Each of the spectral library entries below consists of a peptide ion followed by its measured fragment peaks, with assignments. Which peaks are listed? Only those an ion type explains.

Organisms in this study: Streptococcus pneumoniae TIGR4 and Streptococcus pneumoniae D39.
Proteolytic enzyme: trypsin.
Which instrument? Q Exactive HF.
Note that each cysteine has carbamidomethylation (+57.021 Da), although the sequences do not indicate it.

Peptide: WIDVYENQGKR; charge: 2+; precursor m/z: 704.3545
159.091,35.6 "Imm-W"
175.121,31.8 "y1+"
272.174,100.0 "a2+"
415.193,27.4 "b3+"
602.342,19.2 "y5+"
731.388,31.2 "y6+"
894.442,67.4 "y7+"
993.510,30.0 "y8+"
1108.530,83.2 "y9+"
Posterior probability: 99%

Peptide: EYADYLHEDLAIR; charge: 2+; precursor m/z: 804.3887
136.076,48.5 "Imm-Y"
175.120,34.1 "y1+"
265.119,65.5 "a2+"
275.103,9.4 "b2-H2O+"
293.114,14.2 "b2+"
346.136,21.8 "b3-H2O+"
350.132,22.1 "internal YAD"
359.239,11.0 "y3+"
427.227,41.1 "y7++"
472.324,57.5 "y4+"
479.176,11.4 "b4+"
483.772,9.0 "y8++"
495.215,8.9 "internal LHED"
587.347,27.1 "y5+"
658.333,11.1 "y11++"
716.397,53.3 "y6+"
853.449,100.0 "y7+"
966.531,41.2 "y8+"
1129.591,19.6 "y9+"
1244.619,13.8 "y10+"
1315.639,18.3 "y11+"
Posterior probability: 99%

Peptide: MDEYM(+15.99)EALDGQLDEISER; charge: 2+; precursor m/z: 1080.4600
175.119,22.8 "y1+"
245.077,13.0 "internal DE"
247.076,27.8 "b2+"
277.085,19.9 "internal M(+15.99)E"
293.113,6.9 "internal EY"
304.164,7.5 "y2+"
348.123,20.7 "a3+"
376.112,31.8 "b3+"
391.193,48.7 "y3+"
408.137,13.7 "internal DEY"
422.138,16.1 "internal EYM(+15.99)-H2O"
440.149,16.8 "internal EYM(+15.99)"
504.275,22.3 "y4+"
511.181,13.4 "a4+"
539.171,17.2 "b4+"
622.210,10.8 "b5-CH4SO+"
633.316,49.2 "y5+"
748.339,18.4 "y6+"
822.295,8.8 "b7-CH4SO+"
861.421,25.4 "y7+"
1046.516,100.0 "y9+"
1143.537,8.4 "y10-H2O+"
1161.545,63.7 "y10+"
1274.637,54.6 "y11+"
1345.651,44.7 "y12+"
1474.683,31.7 "y13+"
Posterior probability: 99%